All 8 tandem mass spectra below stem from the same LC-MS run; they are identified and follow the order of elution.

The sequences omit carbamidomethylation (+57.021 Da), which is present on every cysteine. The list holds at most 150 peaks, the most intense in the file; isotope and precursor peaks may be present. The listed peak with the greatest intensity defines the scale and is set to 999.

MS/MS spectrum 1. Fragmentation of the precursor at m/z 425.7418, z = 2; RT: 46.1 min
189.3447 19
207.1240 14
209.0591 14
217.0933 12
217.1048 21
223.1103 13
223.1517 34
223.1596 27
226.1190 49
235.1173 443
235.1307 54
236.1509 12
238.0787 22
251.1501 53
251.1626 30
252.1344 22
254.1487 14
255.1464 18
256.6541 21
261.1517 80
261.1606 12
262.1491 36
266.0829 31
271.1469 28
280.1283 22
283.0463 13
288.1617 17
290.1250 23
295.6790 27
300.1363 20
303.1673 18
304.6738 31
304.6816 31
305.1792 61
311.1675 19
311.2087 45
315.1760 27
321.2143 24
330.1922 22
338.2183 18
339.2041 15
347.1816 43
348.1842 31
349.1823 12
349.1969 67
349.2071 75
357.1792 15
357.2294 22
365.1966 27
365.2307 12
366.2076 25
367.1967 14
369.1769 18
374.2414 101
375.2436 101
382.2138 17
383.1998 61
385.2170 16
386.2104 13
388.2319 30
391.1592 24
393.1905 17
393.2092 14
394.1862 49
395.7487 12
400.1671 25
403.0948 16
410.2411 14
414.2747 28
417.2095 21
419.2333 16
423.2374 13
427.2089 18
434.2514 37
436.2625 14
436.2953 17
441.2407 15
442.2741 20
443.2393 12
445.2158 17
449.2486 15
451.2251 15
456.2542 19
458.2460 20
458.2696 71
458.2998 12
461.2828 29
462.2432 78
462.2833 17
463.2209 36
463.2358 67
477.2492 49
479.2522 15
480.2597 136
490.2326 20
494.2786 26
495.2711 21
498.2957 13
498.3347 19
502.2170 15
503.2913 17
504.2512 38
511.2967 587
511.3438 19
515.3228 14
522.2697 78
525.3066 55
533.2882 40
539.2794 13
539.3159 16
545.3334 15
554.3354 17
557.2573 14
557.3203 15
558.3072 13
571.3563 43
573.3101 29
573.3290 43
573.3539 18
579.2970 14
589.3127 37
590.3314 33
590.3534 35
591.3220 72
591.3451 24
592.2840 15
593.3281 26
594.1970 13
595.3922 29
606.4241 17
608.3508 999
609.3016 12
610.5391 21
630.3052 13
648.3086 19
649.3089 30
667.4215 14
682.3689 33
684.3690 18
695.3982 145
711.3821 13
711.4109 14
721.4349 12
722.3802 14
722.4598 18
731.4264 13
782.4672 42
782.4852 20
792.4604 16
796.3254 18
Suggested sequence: [Acetyl]-SIPHINK
Confidence: good
Labelled peaks:
261.15 → y2
304.68 → y5 2+
365.20 → int HIN
374.24 → y3
449.25 → a4
477.25 → b4
494.28 → y4-NH3
511.30 → y4
590.33 → b5
591.32 → y5-NH3
608.35 → y5
721.43 → y6

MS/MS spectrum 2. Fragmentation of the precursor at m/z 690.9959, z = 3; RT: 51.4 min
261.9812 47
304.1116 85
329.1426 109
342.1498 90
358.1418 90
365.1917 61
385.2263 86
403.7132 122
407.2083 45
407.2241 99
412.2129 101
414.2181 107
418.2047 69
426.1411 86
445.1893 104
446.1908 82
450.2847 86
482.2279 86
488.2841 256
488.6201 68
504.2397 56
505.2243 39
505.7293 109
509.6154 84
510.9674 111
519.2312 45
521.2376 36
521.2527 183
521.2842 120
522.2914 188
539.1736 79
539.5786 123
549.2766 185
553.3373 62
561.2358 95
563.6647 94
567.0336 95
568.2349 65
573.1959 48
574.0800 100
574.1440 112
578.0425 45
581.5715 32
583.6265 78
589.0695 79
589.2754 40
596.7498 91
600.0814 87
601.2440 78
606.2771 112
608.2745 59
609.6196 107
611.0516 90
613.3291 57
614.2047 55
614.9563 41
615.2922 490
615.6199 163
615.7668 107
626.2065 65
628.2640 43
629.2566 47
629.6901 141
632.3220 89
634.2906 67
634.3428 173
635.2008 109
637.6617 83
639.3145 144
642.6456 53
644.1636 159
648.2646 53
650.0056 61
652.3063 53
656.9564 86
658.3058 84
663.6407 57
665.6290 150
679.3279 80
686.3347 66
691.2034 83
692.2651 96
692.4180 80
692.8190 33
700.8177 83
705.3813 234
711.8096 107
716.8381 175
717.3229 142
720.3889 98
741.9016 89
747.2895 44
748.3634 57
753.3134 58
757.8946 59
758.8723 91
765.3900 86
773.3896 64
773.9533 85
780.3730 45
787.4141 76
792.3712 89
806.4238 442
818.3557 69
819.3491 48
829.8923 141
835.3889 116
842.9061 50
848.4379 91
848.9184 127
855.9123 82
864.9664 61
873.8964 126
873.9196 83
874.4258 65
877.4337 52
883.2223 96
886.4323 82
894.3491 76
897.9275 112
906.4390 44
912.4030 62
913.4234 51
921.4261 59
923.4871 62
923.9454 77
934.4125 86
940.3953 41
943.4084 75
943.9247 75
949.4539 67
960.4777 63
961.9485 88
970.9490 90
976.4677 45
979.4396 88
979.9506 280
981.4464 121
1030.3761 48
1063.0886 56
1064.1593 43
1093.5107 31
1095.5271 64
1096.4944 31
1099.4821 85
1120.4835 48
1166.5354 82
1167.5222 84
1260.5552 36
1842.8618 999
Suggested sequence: IDPSNIHQAECTAIDTSAK
Confidence: good
Labelled peaks:
304.11 → int DTS
329.14 → int QAE
365.19 → int NIH
403.71 → y8 2+
521.25 → y5
549.28 → int PSNIH
614.96 → y17 3+
634.34 → y6
705.38 → y7
806.42 → y8
829.89 → y15 2+
913.42 → y17-NH3 2+
970.95 → y18-NH3 2+
976.47 → b9
979.44 → y18 2+
1166.54 → y11
1842.86 → y17

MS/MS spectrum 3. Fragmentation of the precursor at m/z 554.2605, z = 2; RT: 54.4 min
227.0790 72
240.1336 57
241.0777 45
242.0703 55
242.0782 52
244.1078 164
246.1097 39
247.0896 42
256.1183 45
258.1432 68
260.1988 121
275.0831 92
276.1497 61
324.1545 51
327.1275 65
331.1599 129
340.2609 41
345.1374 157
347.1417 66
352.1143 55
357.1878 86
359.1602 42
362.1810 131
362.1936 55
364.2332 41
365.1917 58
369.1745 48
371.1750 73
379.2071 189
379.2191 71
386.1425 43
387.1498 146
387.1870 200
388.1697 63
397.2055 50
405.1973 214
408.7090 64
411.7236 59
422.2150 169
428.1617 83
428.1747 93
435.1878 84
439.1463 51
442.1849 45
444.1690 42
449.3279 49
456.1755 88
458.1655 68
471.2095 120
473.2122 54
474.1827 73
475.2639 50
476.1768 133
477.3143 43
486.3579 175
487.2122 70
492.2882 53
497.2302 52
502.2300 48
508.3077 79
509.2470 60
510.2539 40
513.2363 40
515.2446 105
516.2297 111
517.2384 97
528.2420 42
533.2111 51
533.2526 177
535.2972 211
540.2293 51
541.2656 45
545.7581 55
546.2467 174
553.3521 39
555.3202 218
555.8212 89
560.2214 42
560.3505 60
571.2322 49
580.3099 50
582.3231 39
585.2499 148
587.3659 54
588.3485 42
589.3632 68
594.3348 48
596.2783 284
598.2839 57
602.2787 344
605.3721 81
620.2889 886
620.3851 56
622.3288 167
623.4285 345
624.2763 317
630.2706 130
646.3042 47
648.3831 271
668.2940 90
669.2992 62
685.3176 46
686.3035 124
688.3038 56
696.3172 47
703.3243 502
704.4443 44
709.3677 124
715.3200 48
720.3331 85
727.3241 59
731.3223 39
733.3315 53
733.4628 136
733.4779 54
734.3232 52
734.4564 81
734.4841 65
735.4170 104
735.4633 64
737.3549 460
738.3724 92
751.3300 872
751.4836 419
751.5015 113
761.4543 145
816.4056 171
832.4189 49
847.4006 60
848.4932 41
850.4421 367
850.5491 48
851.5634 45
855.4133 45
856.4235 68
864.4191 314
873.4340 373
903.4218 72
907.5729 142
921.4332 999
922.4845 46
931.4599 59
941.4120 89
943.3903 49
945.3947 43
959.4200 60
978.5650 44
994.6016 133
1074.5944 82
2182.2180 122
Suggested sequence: WGIMSQEEK
Confidence: firm
Labelled peaks:
244.11 → b2
258.14 → y2-H2O
327.13 → int SQE-H2O
345.14 → int SQE
357.19 → b3
387.15 → int QEE
387.19 → y3-H2O
388.17 → y3-NH3
405.20 → y3
474.18 → int SQEE
476.18 → int MSQE
515.24 → y4-H2O
516.23 → y4-NH3
533.25 → y4
602.28 → y5-H2O
620.29 → y5
685.32 → b6-H2O
686.30 → b6-NH3
703.32 → b6
751.33 → y6
864.42 → y7
903.42 → y8-H2O
921.43 → y8
943.39 → b8-H2O

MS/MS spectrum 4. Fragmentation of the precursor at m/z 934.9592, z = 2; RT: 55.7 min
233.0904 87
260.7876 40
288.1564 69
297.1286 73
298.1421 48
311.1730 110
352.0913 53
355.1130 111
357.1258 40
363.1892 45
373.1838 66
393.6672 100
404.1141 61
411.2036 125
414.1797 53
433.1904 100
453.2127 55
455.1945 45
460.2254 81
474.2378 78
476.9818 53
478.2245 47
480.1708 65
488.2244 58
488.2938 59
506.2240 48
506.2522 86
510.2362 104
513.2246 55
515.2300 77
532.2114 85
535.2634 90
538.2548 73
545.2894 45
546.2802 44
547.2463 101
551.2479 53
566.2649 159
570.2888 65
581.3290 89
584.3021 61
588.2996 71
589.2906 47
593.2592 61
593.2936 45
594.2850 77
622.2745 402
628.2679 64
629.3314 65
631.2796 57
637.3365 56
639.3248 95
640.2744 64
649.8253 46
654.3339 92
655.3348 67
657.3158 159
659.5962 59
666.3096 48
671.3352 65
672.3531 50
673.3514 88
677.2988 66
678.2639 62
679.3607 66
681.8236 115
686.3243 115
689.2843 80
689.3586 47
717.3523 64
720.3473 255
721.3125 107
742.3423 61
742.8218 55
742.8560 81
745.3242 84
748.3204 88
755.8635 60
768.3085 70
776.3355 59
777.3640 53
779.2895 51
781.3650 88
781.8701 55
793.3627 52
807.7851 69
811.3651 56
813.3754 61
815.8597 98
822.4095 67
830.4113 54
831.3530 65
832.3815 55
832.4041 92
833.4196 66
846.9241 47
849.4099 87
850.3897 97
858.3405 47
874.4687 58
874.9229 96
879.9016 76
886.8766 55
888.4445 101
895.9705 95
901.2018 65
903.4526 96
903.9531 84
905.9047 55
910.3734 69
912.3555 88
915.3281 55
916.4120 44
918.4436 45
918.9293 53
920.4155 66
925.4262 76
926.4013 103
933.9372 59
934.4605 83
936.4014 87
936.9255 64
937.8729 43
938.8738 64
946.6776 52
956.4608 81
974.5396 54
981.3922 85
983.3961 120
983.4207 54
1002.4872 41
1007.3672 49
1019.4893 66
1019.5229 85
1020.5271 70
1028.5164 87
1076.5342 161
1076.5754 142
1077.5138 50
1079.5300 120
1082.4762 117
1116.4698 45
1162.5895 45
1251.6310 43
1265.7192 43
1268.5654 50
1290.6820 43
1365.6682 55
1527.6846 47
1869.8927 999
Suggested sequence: LGTSM[Oxidation]STVGGLQVSGDTSR
Confidence: good
Labelled peaks:
478.22 → y4
488.22 → b5-H2O
506.22 → b5
588.30 → y12 2+
593.26 → b6
622.27 → y6
673.35 → y14-H2O 2+
755.86 → y15 2+
793.36 → b8
832.38 → b9-H2O
849.41 → y8
850.39 → b9
1002.49 → b11-H2O
1019.52 → y10
1020.53 → y10 iso1
1076.53 → y11

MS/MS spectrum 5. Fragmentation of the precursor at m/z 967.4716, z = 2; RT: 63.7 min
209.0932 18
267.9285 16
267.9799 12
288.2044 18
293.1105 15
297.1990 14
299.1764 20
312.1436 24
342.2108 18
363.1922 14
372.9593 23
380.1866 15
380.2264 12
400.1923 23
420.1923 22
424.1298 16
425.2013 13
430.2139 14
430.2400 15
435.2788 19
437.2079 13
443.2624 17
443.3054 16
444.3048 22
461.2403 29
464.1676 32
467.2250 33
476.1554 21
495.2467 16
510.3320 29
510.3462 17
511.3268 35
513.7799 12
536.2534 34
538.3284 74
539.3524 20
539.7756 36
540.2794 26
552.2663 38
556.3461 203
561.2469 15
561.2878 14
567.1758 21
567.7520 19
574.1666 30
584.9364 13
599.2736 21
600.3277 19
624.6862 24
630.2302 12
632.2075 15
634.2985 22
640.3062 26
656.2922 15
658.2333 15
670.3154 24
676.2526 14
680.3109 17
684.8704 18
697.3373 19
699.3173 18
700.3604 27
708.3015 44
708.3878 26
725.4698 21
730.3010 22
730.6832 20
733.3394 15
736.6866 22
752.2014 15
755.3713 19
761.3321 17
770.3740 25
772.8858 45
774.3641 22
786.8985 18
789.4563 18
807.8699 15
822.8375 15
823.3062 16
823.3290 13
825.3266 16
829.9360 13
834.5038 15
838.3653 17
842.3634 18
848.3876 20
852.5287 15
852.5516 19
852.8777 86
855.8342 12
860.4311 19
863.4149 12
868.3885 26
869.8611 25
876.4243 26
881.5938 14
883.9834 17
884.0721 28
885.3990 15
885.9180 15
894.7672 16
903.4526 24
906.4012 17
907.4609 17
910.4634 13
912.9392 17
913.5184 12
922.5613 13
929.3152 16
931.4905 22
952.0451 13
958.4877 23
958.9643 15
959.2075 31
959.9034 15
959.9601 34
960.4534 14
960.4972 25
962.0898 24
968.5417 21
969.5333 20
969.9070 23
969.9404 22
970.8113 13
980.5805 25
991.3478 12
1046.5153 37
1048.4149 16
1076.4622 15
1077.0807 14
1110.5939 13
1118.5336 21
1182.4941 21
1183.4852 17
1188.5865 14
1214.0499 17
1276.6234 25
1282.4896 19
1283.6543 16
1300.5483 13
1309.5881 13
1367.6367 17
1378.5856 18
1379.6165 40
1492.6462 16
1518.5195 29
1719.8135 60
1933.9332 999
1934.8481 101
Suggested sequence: ITVKNPVVEMDGDEMTR
Confidence: good
Labelled peaks:
536.25 → y4
538.33 → b5-H2O
556.35 → b5
708.30 → y6
755.37 → b14-H2O 2+
823.33 → y7
834.50 → b8-NH3
958.96 → parent-NH3 2+
980.58 → b9
1182.49 → y10
1283.65 → b12
1378.59 → y12
1492.65 → y13
1719.81 → y15
1933.93 → parent

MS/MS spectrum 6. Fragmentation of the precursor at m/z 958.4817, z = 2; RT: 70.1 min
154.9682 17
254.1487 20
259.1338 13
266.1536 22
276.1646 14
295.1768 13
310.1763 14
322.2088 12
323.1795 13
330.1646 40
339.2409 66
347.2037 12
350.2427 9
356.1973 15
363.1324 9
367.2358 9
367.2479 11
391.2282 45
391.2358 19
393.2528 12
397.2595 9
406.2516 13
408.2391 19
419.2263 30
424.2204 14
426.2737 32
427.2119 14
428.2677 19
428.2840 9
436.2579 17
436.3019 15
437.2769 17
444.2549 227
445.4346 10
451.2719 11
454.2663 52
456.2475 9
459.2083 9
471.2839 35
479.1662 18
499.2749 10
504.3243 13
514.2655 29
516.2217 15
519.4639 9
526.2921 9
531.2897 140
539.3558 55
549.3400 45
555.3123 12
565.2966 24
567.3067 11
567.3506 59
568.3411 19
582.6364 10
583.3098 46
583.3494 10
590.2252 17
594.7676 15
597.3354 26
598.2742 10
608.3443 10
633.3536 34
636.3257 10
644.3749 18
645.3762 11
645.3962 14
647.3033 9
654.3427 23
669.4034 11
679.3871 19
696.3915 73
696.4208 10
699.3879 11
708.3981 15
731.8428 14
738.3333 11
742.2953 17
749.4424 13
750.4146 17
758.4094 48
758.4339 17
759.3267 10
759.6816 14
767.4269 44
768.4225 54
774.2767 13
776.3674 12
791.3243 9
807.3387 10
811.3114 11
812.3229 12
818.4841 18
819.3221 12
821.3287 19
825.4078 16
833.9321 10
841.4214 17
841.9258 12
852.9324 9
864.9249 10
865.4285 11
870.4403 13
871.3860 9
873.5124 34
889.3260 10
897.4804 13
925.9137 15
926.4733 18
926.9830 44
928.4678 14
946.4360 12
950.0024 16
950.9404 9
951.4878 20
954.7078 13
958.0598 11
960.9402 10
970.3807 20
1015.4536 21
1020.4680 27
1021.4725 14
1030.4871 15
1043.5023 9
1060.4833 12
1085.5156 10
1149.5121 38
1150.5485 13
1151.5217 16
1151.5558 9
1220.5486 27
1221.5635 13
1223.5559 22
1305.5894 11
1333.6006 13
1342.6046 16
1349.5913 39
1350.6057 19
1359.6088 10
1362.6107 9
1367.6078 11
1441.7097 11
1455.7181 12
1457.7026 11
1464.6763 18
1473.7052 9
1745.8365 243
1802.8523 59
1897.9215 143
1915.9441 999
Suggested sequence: IGPVSLEAEM[Oxidation]DNLSPATR
Confidence: firm
Labelled peaks:
254.15 → int GPV
276.16 → y2
330.16 → int SLE
347.20 → y3
367.24 → b4
436.26 → b5-H2O
444.25 → y4
454.27 → b5
514.27 → y5-NH3
531.29 → y5
539.36 → a6
549.34 → b6-H2O
567.35 → b6
644.37 → y6
645.38 → y6 iso1
696.39 → b7
731.84 → y13 2+
758.41 → y7
767.43 → b8
926.47 → parent-CH4SO 2+
1020.47 → y9
1021.47 → y9 iso1
1043.50 → b10
1085.52 → y10-CH4SO
1149.51 → y10
1220.55 → y11
1349.59 → y12
1350.61 → y12 iso1
1745.84 → y16
1802.85 → y17
1915.94 → parent

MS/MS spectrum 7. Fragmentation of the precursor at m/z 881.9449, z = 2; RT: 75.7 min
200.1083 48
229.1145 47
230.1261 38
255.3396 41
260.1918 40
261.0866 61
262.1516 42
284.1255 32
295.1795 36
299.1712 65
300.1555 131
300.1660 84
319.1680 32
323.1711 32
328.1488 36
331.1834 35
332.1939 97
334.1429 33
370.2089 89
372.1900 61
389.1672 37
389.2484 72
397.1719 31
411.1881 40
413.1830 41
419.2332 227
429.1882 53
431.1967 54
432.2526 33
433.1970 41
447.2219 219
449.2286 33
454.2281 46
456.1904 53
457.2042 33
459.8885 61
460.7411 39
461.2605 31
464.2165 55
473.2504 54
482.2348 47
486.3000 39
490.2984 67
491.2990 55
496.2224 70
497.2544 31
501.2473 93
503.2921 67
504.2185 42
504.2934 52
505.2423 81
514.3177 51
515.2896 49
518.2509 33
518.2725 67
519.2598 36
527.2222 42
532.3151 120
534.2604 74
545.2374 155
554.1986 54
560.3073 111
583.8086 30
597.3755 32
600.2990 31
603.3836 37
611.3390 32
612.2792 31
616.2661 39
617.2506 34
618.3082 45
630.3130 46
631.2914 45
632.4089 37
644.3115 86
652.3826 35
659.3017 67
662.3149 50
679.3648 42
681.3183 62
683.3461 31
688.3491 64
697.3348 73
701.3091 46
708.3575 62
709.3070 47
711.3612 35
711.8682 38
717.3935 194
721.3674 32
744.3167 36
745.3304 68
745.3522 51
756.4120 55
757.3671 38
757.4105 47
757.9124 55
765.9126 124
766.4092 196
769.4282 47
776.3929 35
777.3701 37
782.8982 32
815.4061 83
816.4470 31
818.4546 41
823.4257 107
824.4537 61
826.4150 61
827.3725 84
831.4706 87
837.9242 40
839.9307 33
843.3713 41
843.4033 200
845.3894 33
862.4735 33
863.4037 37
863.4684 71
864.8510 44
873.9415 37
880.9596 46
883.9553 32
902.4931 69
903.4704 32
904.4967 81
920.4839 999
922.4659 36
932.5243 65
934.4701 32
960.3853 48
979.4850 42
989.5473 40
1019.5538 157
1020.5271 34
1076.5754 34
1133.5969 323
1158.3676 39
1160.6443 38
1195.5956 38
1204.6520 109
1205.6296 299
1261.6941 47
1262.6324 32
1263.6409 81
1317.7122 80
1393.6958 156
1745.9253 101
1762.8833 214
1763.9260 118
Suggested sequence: AQVAMENVPFADTTIR
Confidence: firm
Labelled peaks:
299.17 → b3
370.21 → b4
389.17 → int ADTT
389.25 → y3
431.20 → int VAME
460.74 → y8 2+
473.25 → a5
490.30 → y4
501.25 → b5
612.28 → b6-H2O
697.33 → y12 2+
815.41 → a8
823.43 → y7
843.40 → b8
920.48 → y8
1019.55 → y9
1133.60 → y10
1262.63 → y11
1762.88 → parent
Probable co-eluting peptide: LDAFIAGSGTGGTIAGISR (2+, m/z 882.47): y2 262.15, b3 300.16, b4 447.22, y5 503.29, b5 560.31, y9 831.47, y12 1076.58, y15 1317.71

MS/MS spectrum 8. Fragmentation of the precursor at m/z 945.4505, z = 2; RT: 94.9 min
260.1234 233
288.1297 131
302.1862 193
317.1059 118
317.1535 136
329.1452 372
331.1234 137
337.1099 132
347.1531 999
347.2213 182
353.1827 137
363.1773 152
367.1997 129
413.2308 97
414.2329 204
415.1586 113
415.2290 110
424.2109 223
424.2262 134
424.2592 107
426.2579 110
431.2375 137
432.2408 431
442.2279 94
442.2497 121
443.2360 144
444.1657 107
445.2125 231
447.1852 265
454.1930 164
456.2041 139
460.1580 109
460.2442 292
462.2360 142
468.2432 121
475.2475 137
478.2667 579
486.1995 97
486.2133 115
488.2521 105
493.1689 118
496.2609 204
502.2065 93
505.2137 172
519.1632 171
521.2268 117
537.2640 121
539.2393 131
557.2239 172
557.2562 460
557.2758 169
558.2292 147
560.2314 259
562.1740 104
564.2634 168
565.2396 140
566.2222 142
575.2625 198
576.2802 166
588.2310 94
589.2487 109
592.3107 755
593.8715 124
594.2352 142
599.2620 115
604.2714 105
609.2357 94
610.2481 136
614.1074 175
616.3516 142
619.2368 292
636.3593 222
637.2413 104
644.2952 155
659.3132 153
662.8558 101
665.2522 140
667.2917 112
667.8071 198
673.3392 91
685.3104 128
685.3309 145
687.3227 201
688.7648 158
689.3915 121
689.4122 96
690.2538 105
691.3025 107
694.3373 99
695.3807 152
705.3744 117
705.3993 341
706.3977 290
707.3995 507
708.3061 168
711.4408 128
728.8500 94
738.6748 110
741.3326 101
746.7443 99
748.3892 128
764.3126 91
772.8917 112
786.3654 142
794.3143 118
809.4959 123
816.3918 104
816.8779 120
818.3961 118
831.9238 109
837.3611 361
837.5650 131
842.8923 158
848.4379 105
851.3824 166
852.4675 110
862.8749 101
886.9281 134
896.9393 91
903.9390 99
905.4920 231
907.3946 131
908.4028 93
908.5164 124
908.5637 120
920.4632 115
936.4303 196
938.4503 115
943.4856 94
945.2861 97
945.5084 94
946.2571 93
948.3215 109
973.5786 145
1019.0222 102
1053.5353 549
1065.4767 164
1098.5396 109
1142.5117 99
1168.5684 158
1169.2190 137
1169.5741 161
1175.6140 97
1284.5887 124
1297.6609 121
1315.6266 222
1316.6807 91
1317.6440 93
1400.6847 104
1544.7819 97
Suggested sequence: TSASIDFDSNFLNSMIK
Confidence: firm
Labelled peaks:
260.12 → b3
317.11 → int DSN
329.15 → b4-H2O
347.15 → b4
432.24 → a5
442.23 → b5-H2O
460.24 → b5
462.24 → int SNFL
475.25 → y8-NH3 2+
478.27 → y4
557.26 → b6-H2O
575.26 → b6
576.28 → y10-NH3 2+
592.31 → y5
705.40 → y6
706.40 → y6 iso1
837.36 → b8
842.89 → y15-NH3 2+
852.47 → y7
936.43 → parent-H2O 2+
1053.54 → y9
1168.57 → y10
1169.57 → y10 iso1
1315.63 → y11

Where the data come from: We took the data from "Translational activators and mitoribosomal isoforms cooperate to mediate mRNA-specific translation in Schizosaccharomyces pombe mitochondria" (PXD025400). Species sampled: Schizosaccharomyces pombe 927. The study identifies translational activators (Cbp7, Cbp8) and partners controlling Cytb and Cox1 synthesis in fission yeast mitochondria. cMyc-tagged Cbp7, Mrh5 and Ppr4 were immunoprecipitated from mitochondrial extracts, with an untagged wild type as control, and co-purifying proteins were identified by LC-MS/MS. Proteolytic enzyme: trypsin. Spectrometer: timsTOF Pro.